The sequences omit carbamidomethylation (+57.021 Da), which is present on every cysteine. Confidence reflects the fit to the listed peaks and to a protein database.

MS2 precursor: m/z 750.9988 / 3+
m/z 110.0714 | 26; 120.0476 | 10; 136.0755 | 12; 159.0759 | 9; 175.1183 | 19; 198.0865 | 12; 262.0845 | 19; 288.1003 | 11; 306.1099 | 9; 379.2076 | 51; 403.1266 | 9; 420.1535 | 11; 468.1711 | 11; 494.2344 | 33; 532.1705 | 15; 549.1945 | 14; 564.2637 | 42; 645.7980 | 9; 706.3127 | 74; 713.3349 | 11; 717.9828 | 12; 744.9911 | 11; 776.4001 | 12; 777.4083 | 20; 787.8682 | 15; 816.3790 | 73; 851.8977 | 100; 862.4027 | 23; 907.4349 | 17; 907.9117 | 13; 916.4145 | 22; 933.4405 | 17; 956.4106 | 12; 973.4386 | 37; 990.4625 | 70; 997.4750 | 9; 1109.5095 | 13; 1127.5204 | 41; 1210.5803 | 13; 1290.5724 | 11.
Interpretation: GTM(+15.99)NEAGGNLYHGAGVPDDGFR
Confidence: very strong, 99%
Chemical formula: C94H139N29O34S; Calculated mass: 2249.9760 Da; Precursor error: -0.6 ppm; Protein: 1-phosphatidylinositol-3-phosphate 5-kinase (AXG93_4324s1170, A0A176VZV8); Residues: 838-859; Organism: Marchantia polymorpha; Measured neutral mass: 2249.975 Da
Peak identities: 175.12 y1 +R | 379.21 y3 +GF | 494.23 y4 +D | 706.31 y6 +PD | 862.40 y8 +GV | 933.44 y9 +A | 990.46 y10 +G | 1127.52 y11 +H | 564.26 y11 2+ | 1290.57 y12 +Y | 645.80 y12 2+ | 787.87 y15 2+ +GNL | 816.38 y16 2+ +G | 851.90 y17 2+ +A | 916.41 y18 2+ +E | 973.44 y19 2+ +N | 159.08 b2 +GT | 306.11 b3 +M(+15.99) | 420.15 b4 +N | 549.19 b5 +E | 1109.51 y11-H2O | 907.91 y18-NH3 2+ | 288.10 b3-H2O | 403.13 b4-NH3 | 532.17 b5-NH3 | 744.99 precursor-H2O 3+ | 262.08 internal M(+15.99)N | 110.07 imm H | 136.08 imm Y

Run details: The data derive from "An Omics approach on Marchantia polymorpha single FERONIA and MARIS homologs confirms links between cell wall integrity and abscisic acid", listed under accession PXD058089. The origin of the sample is Marchantia polymorpha. Sample details: run type: fraction series; material: thallus with rhizoids; pooled conditions: Tak-1, Tak-2, Mpfer-1, Mpmri-1; extract: strong cation exchange fractionation; fraction: SCX fraction 7. Digestion: trypsin. Spectra were recorded on Q Exactive Plus using HCD fragmentation.